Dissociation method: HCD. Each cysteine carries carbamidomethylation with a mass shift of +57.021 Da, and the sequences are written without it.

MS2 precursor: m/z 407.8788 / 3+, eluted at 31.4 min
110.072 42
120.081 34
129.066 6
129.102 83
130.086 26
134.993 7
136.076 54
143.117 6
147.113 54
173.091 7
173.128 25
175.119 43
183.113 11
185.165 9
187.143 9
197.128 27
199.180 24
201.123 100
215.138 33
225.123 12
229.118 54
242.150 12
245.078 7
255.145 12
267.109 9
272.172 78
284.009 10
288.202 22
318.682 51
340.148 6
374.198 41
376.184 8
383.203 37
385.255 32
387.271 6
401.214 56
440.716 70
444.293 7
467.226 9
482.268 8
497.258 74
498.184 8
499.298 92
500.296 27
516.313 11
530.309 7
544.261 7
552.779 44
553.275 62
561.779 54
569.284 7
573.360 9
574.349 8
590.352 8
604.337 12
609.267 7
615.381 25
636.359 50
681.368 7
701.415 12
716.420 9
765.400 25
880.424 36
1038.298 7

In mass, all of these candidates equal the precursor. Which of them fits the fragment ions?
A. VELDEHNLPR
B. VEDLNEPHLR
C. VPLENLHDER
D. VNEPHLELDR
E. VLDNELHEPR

Candidate A, VELDEHNLPR. Matched b and y ions stand at 13 for A, 7 for B, 3 for C, 2 for D and 4 for E.

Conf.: 0.99
Explained peaks: 110.072 [immonium H], 175.119 [y1], 201.123 [a2], 229.118 [b2], 245.078 [internal DE], 255.145 [y2-NH3], 267.109 [internal EH], 272.172 [y2], 318.682 [y5(2+)], 374.198 [y6-H2O(2+)], 383.203 [y6(2+)], 385.255 [y3], 440.716 [y7(2+)], 482.268 [y4-NH3], 497.258 [y8(2+)], 499.298 [y4], 552.779 [y9-H2O(2+)], 561.779 [y9(2+)], 636.359 [y5], 765.400 [y6], 880.424 [y7]